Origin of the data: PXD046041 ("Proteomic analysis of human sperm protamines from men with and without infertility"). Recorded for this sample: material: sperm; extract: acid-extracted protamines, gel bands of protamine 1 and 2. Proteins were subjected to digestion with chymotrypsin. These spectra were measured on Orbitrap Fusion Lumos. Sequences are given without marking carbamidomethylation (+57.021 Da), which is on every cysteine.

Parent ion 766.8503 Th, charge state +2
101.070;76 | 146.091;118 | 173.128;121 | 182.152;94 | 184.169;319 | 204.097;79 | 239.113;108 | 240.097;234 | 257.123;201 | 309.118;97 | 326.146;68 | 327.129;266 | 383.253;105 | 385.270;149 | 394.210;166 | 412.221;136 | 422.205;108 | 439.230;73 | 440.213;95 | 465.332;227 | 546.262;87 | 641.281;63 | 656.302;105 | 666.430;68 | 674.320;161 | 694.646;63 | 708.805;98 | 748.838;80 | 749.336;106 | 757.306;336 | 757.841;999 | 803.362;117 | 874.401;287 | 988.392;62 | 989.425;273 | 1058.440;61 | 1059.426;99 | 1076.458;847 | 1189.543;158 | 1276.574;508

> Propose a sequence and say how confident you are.
QQSISDAEQRGENA
Confidence: confident

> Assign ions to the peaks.
a1 (101.070), y2 (204.097), b2-H2O (239.113), b2-NH3 (240.097), b2 (257.123), b3-H2O (326.146), b3-NH3 (327.129), b4-H2O (439.230), b4-NH3 (440.213), y5 (546.262), y6 (674.320), p-H2O²⁺ (757.841), y7 (803.362), y8 (874.401), y9 (989.425), y10-H2O (1058.440), y10-NH3 (1059.426), y10 (1076.458), y11 (1189.543), y12 (1276.574)

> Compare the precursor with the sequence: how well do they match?
Compared with the calculated m/z (766.8504), the error amounts to -0.1 ppm.